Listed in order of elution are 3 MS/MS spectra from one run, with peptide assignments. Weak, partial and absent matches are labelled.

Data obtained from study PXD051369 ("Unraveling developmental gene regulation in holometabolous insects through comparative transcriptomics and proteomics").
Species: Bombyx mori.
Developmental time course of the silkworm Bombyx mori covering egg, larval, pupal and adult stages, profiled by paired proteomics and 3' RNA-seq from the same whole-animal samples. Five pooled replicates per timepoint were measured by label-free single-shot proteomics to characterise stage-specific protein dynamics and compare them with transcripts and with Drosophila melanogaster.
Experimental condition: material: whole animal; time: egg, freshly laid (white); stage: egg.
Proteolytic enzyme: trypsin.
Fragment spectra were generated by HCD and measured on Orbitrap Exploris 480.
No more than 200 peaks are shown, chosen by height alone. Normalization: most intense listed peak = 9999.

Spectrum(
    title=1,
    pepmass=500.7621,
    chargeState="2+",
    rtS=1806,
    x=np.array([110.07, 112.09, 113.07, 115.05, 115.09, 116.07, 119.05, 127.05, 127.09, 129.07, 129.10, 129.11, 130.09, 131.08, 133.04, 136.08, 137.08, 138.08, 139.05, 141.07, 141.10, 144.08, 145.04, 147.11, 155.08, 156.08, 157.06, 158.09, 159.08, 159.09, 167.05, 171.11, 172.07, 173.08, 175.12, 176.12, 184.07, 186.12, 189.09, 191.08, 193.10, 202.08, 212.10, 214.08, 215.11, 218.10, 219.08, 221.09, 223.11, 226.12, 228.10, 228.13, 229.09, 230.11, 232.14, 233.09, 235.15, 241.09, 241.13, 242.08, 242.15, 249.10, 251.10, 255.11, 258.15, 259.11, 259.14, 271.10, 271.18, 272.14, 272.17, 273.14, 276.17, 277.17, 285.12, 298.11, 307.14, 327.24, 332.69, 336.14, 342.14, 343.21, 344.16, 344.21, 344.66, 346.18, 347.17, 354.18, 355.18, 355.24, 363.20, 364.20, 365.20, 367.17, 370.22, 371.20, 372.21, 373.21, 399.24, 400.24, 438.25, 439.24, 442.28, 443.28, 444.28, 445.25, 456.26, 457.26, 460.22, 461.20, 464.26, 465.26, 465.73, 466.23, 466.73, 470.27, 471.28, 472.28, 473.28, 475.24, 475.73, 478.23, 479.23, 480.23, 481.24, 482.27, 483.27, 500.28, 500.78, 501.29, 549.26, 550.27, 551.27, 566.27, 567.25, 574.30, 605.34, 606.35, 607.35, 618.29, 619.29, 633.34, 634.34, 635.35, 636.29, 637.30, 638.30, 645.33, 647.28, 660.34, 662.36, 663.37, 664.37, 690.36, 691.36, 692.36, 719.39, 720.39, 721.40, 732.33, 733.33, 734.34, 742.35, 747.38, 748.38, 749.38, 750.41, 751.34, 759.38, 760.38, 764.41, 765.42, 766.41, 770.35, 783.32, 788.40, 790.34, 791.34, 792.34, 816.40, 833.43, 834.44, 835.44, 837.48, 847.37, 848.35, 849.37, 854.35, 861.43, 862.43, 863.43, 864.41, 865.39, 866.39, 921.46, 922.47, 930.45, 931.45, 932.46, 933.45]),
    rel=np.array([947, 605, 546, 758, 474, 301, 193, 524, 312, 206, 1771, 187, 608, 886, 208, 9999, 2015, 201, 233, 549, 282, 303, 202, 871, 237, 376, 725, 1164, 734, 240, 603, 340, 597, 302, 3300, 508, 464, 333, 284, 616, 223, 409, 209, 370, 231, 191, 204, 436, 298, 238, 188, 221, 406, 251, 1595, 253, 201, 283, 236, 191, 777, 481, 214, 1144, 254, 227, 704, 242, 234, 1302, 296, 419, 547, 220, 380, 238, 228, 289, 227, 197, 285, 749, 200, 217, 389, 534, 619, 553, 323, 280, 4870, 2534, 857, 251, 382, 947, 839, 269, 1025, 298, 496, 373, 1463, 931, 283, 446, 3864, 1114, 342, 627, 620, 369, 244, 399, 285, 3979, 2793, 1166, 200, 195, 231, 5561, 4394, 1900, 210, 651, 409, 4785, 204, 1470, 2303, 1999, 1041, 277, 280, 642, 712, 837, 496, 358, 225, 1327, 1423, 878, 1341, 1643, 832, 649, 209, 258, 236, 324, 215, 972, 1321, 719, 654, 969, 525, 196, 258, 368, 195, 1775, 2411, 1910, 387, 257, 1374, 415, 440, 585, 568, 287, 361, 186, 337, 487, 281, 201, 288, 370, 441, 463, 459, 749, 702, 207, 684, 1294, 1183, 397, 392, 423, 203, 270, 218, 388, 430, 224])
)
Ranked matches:
#1 AGINAEAQAR	more likely than not, 75%
#2 other	less likely, 25%
What each peak is: 175.12 y1, 759.38 y7, 158.09 y1-NH3, 242.15 b3, 645.33 y6, 574.30 y5, 112.09 imm R-NH3, 176.12 y1 isotope, 445.25 y4, 760.38 y7 isotope, 159.09 y1-NH3 isotope, 129.07 b2, 742.35 y7-NH3, 129.11 imm R
Likely interfering peptide: DRVVYGGNSADSTR (3+, m/z 499.57): 272.14 b2, 276.17 y2, 363.20 y3, 371.20 b3, 470.27 b4, 478.23 y4, 549.26 y5, 633.34 b5, 636.29 y6, 690.36 b6, 747.38 b7, 861.43 b8

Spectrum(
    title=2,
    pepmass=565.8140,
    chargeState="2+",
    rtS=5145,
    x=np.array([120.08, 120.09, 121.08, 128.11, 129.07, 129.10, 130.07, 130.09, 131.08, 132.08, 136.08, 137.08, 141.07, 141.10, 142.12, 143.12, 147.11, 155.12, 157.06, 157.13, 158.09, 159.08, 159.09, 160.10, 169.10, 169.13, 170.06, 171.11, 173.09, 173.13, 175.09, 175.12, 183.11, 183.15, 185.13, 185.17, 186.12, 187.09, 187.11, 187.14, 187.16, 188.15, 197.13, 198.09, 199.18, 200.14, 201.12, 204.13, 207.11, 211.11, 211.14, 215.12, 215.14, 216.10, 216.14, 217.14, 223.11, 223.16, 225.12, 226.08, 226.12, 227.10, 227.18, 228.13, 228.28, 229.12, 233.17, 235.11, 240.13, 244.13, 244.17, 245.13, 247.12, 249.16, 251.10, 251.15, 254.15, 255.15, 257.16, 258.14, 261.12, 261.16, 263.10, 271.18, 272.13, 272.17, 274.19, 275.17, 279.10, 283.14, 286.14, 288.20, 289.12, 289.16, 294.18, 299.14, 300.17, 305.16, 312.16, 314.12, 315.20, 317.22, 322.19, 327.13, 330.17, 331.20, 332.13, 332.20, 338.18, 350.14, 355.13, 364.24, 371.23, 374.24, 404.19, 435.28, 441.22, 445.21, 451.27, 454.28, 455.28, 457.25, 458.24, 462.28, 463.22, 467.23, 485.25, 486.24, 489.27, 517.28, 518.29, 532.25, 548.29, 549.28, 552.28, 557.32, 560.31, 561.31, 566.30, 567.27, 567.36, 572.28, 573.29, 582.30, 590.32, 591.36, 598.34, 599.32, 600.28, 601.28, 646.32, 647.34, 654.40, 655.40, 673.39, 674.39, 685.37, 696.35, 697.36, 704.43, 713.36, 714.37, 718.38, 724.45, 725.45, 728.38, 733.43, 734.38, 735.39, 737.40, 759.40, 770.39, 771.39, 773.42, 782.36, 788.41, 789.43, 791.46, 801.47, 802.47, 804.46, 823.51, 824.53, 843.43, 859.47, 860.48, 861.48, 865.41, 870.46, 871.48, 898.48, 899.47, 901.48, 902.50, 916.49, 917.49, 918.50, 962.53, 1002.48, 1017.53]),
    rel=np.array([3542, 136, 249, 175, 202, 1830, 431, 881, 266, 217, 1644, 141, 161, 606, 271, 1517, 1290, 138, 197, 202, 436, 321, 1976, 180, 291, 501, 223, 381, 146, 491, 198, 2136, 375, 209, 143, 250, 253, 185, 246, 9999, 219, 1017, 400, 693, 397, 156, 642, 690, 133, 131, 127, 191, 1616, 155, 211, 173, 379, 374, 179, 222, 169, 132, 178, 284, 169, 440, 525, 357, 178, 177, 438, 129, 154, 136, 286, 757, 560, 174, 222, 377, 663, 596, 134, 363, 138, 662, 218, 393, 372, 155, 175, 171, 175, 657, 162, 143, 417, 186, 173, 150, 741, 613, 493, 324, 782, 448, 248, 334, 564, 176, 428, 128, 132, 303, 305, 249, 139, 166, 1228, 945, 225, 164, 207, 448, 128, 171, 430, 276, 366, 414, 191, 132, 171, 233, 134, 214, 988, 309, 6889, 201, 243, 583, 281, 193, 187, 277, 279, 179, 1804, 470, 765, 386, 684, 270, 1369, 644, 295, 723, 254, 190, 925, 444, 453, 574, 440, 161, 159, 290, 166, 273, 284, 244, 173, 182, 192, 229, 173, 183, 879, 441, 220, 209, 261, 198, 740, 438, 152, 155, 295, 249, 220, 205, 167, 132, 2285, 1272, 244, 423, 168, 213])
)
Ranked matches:
#1 ASLWLADVQK	highly likely, 90%
Mods: none
What each peak is: 159.09 imm W, 129.10 y1-H2O, 673.39 y6, 147.11 y1, 560.31 y5, 130.09 y1-NH3, 859.47 y7, 674.39 y6 isotope, 254.15 b3-H2O, 860.48 y7 isotope, 244.17 a3, 275.17 y2, 258.14 y2-NH3, 489.27 y4, 159.08 b2, 561.31 y5 isotope, 374.24 y3, 131.08 a2, 257.16 y2-H2O, 458.24 b4, 160.10 imm W isotope, 141.07 b2-H2O, 861.48 y7 2nd isotope

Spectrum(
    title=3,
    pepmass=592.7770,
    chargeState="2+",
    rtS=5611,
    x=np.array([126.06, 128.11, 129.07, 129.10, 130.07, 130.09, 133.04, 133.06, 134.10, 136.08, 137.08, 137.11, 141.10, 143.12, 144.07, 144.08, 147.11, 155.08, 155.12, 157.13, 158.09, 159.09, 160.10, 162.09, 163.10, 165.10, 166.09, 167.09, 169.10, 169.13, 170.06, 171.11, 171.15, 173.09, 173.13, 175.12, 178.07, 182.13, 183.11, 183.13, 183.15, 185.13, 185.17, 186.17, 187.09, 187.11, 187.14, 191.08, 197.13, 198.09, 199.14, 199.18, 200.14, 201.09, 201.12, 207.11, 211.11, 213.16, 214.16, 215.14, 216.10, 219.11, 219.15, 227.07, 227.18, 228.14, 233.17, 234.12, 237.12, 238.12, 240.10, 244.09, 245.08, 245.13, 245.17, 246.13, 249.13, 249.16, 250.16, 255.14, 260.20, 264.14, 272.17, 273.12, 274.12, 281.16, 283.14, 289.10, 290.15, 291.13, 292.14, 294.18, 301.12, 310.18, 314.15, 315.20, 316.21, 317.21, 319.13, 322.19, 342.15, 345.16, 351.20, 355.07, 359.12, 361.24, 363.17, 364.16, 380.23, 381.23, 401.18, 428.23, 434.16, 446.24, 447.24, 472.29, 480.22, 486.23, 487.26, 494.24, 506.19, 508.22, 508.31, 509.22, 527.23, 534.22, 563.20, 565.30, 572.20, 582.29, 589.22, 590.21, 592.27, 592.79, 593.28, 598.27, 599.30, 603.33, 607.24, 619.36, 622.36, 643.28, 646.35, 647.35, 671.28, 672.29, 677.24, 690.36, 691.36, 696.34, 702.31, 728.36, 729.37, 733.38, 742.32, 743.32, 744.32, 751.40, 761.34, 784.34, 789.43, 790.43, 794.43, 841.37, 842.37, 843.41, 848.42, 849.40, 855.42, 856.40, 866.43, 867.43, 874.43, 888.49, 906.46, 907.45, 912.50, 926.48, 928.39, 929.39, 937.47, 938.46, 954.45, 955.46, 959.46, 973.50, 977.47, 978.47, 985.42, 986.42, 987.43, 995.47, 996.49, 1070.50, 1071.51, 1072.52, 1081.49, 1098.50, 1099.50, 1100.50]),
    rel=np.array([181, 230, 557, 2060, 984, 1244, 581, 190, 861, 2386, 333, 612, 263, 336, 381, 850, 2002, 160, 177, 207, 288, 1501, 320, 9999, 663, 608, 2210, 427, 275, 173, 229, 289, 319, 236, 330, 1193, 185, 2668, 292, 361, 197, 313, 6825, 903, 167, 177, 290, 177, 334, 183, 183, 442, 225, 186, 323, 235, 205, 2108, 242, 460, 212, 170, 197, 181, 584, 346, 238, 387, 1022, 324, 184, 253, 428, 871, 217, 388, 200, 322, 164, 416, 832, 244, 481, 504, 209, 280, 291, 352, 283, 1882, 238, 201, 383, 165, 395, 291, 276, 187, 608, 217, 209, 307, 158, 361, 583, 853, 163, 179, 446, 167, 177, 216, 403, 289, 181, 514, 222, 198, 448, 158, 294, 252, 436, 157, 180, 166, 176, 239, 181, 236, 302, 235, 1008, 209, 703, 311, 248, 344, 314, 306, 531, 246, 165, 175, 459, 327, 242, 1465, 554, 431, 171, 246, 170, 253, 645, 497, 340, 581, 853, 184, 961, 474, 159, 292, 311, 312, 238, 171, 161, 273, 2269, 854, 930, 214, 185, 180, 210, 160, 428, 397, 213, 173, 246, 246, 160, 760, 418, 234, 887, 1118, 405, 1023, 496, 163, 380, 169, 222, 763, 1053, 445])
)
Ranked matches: none found